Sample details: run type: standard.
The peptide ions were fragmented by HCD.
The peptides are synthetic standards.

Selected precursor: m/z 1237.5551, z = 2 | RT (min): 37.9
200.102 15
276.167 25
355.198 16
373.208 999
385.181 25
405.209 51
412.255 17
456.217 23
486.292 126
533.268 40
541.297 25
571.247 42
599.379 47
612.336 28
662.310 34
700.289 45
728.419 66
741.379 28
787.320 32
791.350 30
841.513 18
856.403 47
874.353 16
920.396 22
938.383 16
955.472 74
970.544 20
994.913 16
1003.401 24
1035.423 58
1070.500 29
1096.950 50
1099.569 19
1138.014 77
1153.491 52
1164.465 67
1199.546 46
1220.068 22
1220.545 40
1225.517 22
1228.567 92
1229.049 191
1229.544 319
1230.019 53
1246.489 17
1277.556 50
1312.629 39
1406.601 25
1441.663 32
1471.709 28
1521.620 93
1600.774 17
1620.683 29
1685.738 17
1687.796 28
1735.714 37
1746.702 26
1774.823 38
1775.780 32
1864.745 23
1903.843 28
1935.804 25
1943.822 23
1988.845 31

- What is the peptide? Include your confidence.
  1. AQGQADESSENEEEEIELIPEK, 0.99

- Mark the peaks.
  200.102 b2, 355.198 y3-H2O, 373.208 y3, 385.181 b4, 456.217 b5, 486.292 y4, 571.247 b6, 599.379 y5, 700.289 b7, 728.419 y6, 787.320 b8, 841.513 y7, 874.353 b9, 970.544 y8, 1003.401 b10, 1099.569 y9, 1138.014 y20^2, 1228.567 parent-H2O^2, 1229.049 parent-NH3^2, 1229.544 parent-NH3^2+i, 1246.489 b12, 1471.709 y12, 1600.774 y13, 1687.796 y14, 1746.702 b16, 1774.823 y15, 1903.843 y16, 1988.845 b18

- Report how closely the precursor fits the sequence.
  Theory gives m/z 1237.5563; the error is then -1.0 ppm.